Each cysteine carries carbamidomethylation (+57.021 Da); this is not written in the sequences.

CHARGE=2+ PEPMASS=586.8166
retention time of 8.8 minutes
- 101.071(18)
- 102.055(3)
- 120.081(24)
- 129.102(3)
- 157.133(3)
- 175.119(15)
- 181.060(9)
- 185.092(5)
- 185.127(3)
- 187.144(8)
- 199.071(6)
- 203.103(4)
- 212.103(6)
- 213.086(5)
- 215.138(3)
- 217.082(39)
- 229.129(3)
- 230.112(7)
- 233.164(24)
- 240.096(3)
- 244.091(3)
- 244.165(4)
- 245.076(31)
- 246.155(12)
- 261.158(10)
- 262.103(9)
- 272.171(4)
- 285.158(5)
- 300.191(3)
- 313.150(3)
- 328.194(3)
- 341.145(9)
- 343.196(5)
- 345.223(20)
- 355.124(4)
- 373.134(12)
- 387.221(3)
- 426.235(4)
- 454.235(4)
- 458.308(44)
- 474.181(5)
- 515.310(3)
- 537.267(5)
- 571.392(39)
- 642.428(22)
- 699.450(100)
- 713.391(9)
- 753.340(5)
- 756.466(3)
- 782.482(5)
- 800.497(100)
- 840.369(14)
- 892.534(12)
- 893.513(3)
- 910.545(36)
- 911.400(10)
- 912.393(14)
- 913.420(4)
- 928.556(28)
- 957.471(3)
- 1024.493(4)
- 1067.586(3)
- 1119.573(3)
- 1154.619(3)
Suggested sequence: DEQTGAIIVAR
Confidence in the match: near certain, 99%
Modifications: none | Molecular formula: C49H85N15O18 | Precursor mass error: -0.9 ppm | Share of listed intensity explained: 69% | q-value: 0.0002 | Neutral mass: 1171.619 Da | Order taken from the database: D1-E2
Peak assignments:
| m/z | ion |
|---|---|
| 101.071 | immonium Q |
| 102.055 | immonium E |
| 157.133 | int AI-CO |
| 175.119 | y1+ |
| 185.127 | int AI |
| 212.103 | int QT-H2O |
| 217.082 | a2+ |
| 229.129 | y2-NH3+ |
| 230.112 | int QT |
| 245.076 | b2+ |
| 246.155 | y2+ |
| 328.194 | y3-NH3+ |
| 343.196 | int TGAI |
| 345.223 | y3+ |
| 355.124 | b3-H2O+ |
| 373.134 | b3+ |
| 458.308 | y4+ |
| 474.181 | b4+ |
| 571.392 | y5+ |
| 642.428 | y6+ |
| 699.450 | y7+ |
| 782.482 | y8-H2O+ |
| 800.497 | y8+ |
| 910.545 | y9-H2O+ |
| 928.556 | y9+ |

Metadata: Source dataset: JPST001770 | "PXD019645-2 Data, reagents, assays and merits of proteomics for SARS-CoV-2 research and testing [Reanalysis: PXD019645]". Proteolysis was carried out with trypsin. Recorded on Orbitrap Fusion Lumos.